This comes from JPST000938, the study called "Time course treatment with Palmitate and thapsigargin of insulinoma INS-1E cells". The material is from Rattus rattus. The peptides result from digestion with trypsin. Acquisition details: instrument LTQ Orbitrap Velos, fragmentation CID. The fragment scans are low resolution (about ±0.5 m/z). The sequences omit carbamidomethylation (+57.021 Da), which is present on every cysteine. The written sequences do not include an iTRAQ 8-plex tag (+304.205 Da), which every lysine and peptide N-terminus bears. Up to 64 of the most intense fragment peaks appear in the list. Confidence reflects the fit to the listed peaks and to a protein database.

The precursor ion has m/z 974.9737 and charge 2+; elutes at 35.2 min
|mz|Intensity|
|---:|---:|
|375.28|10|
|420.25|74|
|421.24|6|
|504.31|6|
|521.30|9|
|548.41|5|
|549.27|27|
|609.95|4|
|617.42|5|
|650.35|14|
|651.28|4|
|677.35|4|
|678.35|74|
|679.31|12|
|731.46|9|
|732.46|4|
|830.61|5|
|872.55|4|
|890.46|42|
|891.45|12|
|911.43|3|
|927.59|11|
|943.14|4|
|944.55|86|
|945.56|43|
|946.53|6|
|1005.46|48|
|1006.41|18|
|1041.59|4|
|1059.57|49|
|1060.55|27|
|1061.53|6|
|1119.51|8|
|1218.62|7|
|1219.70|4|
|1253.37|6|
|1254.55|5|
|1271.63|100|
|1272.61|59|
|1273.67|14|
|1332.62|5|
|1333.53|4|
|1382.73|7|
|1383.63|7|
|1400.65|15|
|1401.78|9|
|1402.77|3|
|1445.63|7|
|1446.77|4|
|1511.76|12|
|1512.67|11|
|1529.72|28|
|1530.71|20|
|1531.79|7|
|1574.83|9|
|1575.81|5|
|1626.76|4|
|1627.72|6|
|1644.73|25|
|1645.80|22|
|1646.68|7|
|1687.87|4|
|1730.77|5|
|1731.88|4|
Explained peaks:
375.28: y3
420.25: b1
421.24: b1 iso1
504.31: y4
521.30: a2
549.27: b2
617.42: y5
650.35: a3
678.35: b3
679.31: b3 iso1
731.46: y6
732.46: y6 iso1
830.61: y7
872.55: b5-H2O
890.46: b5
891.45: b5 iso1
927.59: y8-NH3
944.55: y8
945.56: y8 iso1
1005.46: b6
1006.41: b6 iso1
1041.59: y9-H2O
1059.57: y9
1060.55: y9 iso1
1119.51: b7
1218.62: b8
1219.70: b8 iso1
1271.63: y11
1272.61: y11 iso1
1332.62: b9
1333.53: b9 iso1
1382.73: y12-H2O
1383.63: y12-NH3
1400.65: y12
1401.78: y12 iso1
1445.63: b10
1446.77: b10 iso1
1511.76: y13-H2O
1529.72: y13
1530.71: y13 iso1
1574.83: b11
1575.81: b11 iso1
1687.87: b12
Call: DEEPDDNVNIEISR (prob. 0.99)
Chemical formula: C73[13C]7H129N22[15N]O33
Monoisotopic mass: 1947.9328 Da
Precursor error: +0.0 ppm
Source protein: Similar to human chromosome 5 open reading frame 15 (C10h5orf15, D3ZQ77)
Observed mass: 1947.933 Da
Residues whose order the peaks leave open: P4-D5, S13-R14